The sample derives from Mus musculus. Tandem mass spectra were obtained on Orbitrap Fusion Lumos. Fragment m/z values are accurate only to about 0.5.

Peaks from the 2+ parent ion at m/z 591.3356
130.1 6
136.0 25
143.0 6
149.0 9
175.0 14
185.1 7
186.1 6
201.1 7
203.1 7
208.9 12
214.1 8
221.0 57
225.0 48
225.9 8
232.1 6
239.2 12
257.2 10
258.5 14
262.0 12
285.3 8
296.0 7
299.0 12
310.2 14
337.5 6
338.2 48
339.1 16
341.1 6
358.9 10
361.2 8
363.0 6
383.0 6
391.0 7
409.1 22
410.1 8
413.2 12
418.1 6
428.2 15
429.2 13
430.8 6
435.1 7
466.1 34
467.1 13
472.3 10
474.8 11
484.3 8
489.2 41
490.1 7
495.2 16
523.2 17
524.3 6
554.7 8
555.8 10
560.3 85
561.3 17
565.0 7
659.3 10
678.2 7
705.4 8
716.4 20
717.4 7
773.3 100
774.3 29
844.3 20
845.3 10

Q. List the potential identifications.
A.
* [Ammonia-loss]-QLLAGGVAGAVSR (0.99)

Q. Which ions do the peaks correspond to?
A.
mz,ion
175.0,y1 +R
262.0,y2 +S
361.2,y3 +V
489.2,y5 +GA
560.3,y6 +A
659.3,y7 +V
716.4,y8 +G
358.9,y8^2+
773.3,y9 +G
844.3,y10 +A
225.0,b2 +[Ammonia-loss]-QL
338.2,b3 +L
409.1,b4 +A
466.1,b5 +G
523.2,b6 +G
310.2,a3
495.2,a6
410.1,b4 M+1
467.1,b5 M+1
490.1,y5 M+1
524.3,b6 M+1
561.3,y6 M+1
717.4,y8 M+1
774.3,y9 M+1
845.3,y10 M+1